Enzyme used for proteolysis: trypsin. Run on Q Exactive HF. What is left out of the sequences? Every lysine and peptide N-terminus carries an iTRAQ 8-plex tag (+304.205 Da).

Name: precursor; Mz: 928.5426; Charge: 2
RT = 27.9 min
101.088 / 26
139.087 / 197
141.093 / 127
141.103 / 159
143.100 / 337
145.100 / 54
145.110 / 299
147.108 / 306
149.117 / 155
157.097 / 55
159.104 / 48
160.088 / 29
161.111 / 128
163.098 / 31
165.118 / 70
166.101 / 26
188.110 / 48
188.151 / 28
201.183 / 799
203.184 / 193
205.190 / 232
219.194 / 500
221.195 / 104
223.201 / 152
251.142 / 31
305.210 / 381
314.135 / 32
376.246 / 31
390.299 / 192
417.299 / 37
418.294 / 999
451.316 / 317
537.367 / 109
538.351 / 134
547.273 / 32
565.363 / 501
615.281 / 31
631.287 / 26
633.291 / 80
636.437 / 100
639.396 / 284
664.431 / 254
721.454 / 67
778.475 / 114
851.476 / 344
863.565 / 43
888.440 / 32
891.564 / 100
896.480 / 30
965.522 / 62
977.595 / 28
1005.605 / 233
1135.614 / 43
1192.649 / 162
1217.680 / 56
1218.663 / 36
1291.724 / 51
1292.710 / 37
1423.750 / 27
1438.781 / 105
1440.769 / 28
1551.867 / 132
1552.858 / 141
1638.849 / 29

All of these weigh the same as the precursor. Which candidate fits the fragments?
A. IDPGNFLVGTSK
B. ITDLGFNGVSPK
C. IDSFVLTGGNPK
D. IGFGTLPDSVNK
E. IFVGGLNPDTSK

E

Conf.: almost certain
Peak identities: y1+ 451.316; y2+ 538.351; y3+ 639.396; y5+ 851.476; y6+ 965.522; y8+ 1135.614; y9+ 1192.649; y10+ 1291.724; y11+ 1438.781; b1+ 418.294; b2+ 565.363; b3+ 664.431; b4+ 721.454; b5+ 778.475; b6+ 891.564; b7+ 1005.605; b9+ 1217.680; a1+ 390.299; a2+ 537.367; a3+ 636.437; a6+ 863.565; internal VG 157.097; internal PDT 314.135; intact tag 305.210